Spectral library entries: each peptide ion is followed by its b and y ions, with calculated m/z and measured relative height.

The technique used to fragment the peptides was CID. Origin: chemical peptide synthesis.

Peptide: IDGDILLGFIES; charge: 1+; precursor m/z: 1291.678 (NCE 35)
401.167	3	b4
514.251	9	b5
552.266	1	y5
627.335	23	b6
665.350	15	y6
740.419	25	b7
778.435	13	y7
797.440	10	b8
891.519	3	y8
944.509	100	b9
1057.593	74	b10
1063.567	2	y10
1186.635	65	b11

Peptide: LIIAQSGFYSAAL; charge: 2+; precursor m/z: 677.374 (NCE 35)
203.139	14	y2
227.175	14	b2
274.176	5	y3
340.259	27	b3
361.208	18	y4
411.297	18	b4
524.271	50	y5
539.355	86	b5
626.387	32	b6
683.409	5	b7
728.361	45	y7
815.393	100	y8
830.477	55	b8
943.452	23	y9
993.540	59	b9
1014.489	59	y10
1080.572	18	b10
1151.609	86	b11
1222.647	55	b12

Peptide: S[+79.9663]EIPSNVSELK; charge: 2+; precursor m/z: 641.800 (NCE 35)
260.197	1	y2
297.048	5	b2
410.132	53	b3
437.237	3	y8²⁺
476.271	5	y4
493.779	5	y9²⁺
575.340	1	y5
594.217	2	b5
776.415	1	y7
807.328	2	b7
873.468	100	y8
986.552	1	y9

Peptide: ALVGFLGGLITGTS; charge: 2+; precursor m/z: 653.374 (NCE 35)
284.197	6	b3
341.218	3	b4
365.167	19	y4
478.251	11	y5
488.287	47	b5
591.335	14	y6
601.371	100	b6
658.392	6	b7
705.378	33	y8
715.414	6	b8
818.462	53	y9
828.498	17	b9
941.582	67	b10
965.530	3	y10
1022.552	25	y11
1042.630	22	b11
1099.651	6	b12
1200.699	6	b13

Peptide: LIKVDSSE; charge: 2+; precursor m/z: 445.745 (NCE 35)
148.060	8	y1
227.175	25	b2
235.092	4	y2
322.124	4	y3
355.270	3	b3
372.219	1	b7²⁺
437.151	17	y4
454.339	3	b4
536.220	8	y5
569.366	8	b5
656.398	4	b6
664.315	100	y6
743.430	15	b7
777.399	5	y7

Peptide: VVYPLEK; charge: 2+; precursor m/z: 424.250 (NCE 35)
199.144	28	b2
325.181	2	y5²⁺
362.207	4	b3
486.292	8	y4
649.356	100	y5
748.424	4	y6

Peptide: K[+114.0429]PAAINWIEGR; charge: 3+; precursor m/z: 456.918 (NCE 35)
175.119	2	y1
232.140	13	y2
237.637	9	y4²⁺
241.640	6	b4²⁺
298.182	3	b5²⁺
330.677	32	y5²⁺
340.198	1	b2
355.203	25	b6²⁺
361.183	100	y3
387.698	25	y6²⁺
411.235	2	b3
444.240	5	y7²⁺
448.243	80	b7²⁺
474.267	70	y4
482.272	35	b4
504.785	57	b8²⁺
515.277	2	y9²⁺
563.804	3	y10²⁺
569.306	15	b9²⁺
595.356	20	b5
660.346	27	y5
709.399	16	b6
774.389	2	y6
895.478	8	b7

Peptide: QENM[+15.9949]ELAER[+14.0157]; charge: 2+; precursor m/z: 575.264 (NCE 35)
189.135	23	y1
258.108	4	b2
318.177	55	y2
372.151	4	b3
389.214	100	y3
446.713	20	y7²⁺
502.298	74	y4
511.235	12	y8²⁺
519.187	7	b4
631.341	90	y5
648.229	3	b5
761.313	4	b6
778.376	9	y6
832.351	4	b7
892.419	20	y7
961.393	8	b8

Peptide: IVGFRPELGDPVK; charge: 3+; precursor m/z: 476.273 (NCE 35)
213.160	7	b2
343.234	3	y3
542.793	2	b10²⁺
579.319	1	y10²⁺
607.830	100	y11²⁺
657.364	11	y12²⁺

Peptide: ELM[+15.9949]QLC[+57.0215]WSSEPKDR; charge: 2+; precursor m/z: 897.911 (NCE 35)
290.146	10	y2
390.169	8	b3
515.294	100	y4
518.228	5	b4
582.759	8	y9²⁺
631.312	15	b5
639.301	10	y10²⁺
644.336	25	y5
703.330	5	y11²⁺
731.368	25	y6
776.848	48	y12²⁺
791.343	12	b6
810.855	18	b13²⁺
818.400	67	y7
833.390	100	y13²⁺
977.422	20	b7
1004.480	50	y8
1064.454	5	b8
1151.486	2	b9
1164.510	62	y9
1277.594	12	y10
1280.529	12	b10
1405.653	8	y11
1505.676	5	b12
1552.688	2	y12
1620.703	25	b13

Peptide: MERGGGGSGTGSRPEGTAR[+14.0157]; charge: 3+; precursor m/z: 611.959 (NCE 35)
189.135	8	y1
209.099	1	b3²⁺
260.172	1	y2
261.090	7	b2
266.121	1	b5²⁺
322.672	14	y6²⁺
400.722	5	y7²⁺
417.191	14	b3
418.241	36	y4
444.238	3	y8²⁺
472.749	5	y9²⁺
474.213	4	b4
523.273	3	y10²⁺
531.234	3	b5
547.283	5	y5
551.784	10	y11²⁺
588.256	7	b6
595.300	4	y12²⁺
595.770	74	b13²⁺
623.810	5	y13²⁺
644.336	86	y6
645.277	21	b7
652.321	8	y14²⁺
680.832	22	y15²⁺
709.343	100	y16²⁺
732.309	4	b8
737.329	3	b16²⁺
787.393	22	y17²⁺
789.331	12	b9
800.437	4	y7
823.371	62	b18²⁺
890.378	7	b10
947.400	5	b11
1034.432	4	b12

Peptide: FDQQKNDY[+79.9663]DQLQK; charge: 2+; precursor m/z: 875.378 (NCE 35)
263.103	2	b2
275.171	8	y2
381.182	2	b6²⁺
388.255	23	y3
391.161	30	b3
438.696	8	b7²⁺
495.202	5	y7²⁺
516.314	55	y4
519.220	37	b4
552.224	6	y8²⁺
616.271	10	y9²⁺
617.724	9	b9²⁺
631.341	24	y5
647.315	31	b5
680.301	14	y10²⁺
681.754	21	b10²⁺
738.296	26	b11²⁺
744.330	11	y11²⁺
761.358	22	b6
801.843	31	y12²⁺
989.398	48	y7
1103.441	100	y8
1119.414	9	b8
1231.535	55	y9
1234.441	50	b9
1359.594	6	y10
1362.500	16	b10
1475.584	19	b11
1487.653	3	y11
1602.680	2	y12
1603.642	9	b12

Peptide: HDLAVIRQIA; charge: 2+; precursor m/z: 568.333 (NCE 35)
253.093	37	b2
268.645	2	b5²⁺
331.198	2	y3
350.229	4	y6²⁺
366.177	17	b3
403.238	4	b7²⁺
437.214	28	b4
442.290	3	y8²⁺
467.267	33	b8²⁺
487.299	29	y4
499.803	4	y9²⁺
523.809	100	b9²⁺
536.283	52	b5
600.383	32	y5
649.367	10	b6
699.451	30	y6
770.488	47	y7
805.468	5	b7
883.572	64	y8
933.526	4	b8
998.599	27	y9

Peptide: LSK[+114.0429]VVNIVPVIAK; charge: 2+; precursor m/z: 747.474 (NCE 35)
218.150	3	y2
313.715	6	y6²⁺
331.234	7	y3
370.257	2	y7²⁺
378.224	2	b6²⁺
427.279	3	y8²⁺
430.302	5	y4
434.766	2	b7²⁺
443.261	21	b3
476.813	7	y9²⁺
484.300	5	b8²⁺
526.347	3	y10²⁺
527.355	100	y5
542.330	44	b4
582.361	11	b10²⁺
626.424	64	y6
638.903	11	b11²⁺
641.398	44	b5
647.416	59	y11²⁺
674.422	8	b12²⁺
690.932	49	y12²⁺
739.508	21	y7
755.441	3	b6
853.551	68	y8
868.525	30	b7
952.619	96	y9
967.594	56	b8
1051.687	52	y10
1064.646	2	b9
1163.715	10	b10
1276.799	14	b11
1293.825	1	y11
1347.836	7	b12